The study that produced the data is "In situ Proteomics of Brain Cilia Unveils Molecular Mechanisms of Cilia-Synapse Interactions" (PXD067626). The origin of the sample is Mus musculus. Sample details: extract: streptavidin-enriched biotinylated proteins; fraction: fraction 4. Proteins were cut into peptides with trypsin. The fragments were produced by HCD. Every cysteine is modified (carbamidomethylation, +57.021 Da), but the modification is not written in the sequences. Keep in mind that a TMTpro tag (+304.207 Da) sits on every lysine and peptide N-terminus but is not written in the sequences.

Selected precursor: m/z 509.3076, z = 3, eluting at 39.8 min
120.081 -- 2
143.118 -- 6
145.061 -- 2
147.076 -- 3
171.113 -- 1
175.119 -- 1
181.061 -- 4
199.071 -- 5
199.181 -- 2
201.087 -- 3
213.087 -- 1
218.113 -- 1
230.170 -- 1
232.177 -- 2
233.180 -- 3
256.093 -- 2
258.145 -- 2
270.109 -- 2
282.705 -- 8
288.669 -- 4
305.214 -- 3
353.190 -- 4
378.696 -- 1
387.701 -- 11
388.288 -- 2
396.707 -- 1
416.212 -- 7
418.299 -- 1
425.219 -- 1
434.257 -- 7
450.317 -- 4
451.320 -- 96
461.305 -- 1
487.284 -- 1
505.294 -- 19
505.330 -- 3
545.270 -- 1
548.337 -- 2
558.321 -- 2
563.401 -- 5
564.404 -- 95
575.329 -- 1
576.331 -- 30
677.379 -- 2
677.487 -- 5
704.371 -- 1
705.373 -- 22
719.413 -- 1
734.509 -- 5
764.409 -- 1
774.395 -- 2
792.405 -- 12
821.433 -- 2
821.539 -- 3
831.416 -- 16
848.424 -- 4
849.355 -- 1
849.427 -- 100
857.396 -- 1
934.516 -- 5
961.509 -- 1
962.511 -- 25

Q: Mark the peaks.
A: y1 +K = 451.320; y2 +I = 564.404; y2++ = 282.705; y3 +I = 677.487; y4 +G = 734.509; y5 +S = 821.539; b1 +E = 434.257; b2 +A = 505.294; b3 +A = 576.331; b4 +E = 705.373; b5 +S = 792.405; b6 +G = 849.427; b7 +I = 962.511; b2-H2O = 487.284; b3-H2O = 558.321; b5-H2O = 774.395; b6-H2O = 831.416; a3 = 548.337; a4 = 677.379; a5 = 764.409; a6 = 821.433; a7 = 934.516; GI-CO internal = 143.118; SG internal = 145.061; GI internal = 171.113; AE internal = 201.087; SGI internal = 258.145; intact tag = 305.214

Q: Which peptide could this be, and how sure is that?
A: EAAESGIIK (confidence 0.99)

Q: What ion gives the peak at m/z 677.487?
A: m/z 677.487 is due to y3, that is, the last 3 residues (IIK), charge 1+.

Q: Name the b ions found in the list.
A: b1, b2, b3, b4, b5, b6 and b7.

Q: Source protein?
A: Protein MON2 homolog (Mon2, Q80TL7), residues 37 to 45.